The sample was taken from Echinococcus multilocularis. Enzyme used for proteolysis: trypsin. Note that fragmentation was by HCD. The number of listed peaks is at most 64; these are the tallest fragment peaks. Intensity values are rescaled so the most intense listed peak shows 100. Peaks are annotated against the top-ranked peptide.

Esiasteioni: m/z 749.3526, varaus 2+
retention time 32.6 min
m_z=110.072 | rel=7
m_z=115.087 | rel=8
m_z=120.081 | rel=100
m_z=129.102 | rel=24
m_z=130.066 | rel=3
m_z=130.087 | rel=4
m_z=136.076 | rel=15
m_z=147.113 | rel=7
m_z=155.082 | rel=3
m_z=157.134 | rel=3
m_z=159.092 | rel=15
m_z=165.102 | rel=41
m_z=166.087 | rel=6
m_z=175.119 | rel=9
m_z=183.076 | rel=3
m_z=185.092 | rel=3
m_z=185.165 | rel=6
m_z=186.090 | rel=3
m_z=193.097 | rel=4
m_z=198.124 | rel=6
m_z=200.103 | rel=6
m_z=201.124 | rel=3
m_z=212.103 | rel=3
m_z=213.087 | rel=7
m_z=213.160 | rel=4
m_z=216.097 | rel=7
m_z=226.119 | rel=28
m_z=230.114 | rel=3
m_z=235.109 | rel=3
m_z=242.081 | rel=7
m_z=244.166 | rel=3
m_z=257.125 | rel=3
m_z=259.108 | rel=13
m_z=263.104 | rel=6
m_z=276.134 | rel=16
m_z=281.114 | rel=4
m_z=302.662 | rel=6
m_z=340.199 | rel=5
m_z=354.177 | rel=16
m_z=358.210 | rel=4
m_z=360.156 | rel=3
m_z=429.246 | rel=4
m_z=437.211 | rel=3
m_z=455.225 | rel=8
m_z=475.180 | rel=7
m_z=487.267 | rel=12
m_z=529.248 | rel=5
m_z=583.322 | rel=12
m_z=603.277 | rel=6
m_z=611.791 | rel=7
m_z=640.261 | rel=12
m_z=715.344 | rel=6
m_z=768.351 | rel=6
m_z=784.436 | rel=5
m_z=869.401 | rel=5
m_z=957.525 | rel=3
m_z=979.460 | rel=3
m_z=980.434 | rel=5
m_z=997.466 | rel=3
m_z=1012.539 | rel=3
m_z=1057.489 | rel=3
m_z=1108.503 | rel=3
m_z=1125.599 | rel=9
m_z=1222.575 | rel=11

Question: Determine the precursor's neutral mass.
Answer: It comes to 1496.691 Da, via (m/z − 1.00728) × 2.

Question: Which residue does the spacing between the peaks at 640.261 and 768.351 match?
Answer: The gap is 128.090, which matches lysine (K), residue mass 128.095.

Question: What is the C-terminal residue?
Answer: Phenylalanine, symbol F.

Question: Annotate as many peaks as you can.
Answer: 166.087 is y1 +F, 281.114 is y2 +D, 640.261 is y5 +PDF, 768.351 is y6 +K, 869.401 is y7 +T, 997.466 is y8 +Q, 1222.575 is y10 +PQ, 611.791 is y10^2, 276.134 is b2 +FQ, 263.104 is y2-H2O, 979.460 is y8-H2O, 980.434 is y8-NH3, 1108.503 is y9-NH3, 603.277 is y10-NH3^2, 259.108 is b2-NH3, 340.199 is int(QTK-H2O), 354.177 is int(QPQ), 358.210 is int(QTK), 360.156 is int(PDF), 455.225 is int(PQQT), 475.180 is int(PDFD), 583.322 is int(PQQTK), 120.081 is imm F

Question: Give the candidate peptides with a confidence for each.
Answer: FQPQQTKPDFDF, 99%

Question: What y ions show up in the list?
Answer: y1, y2, y5, y6, y7, y8 and y10.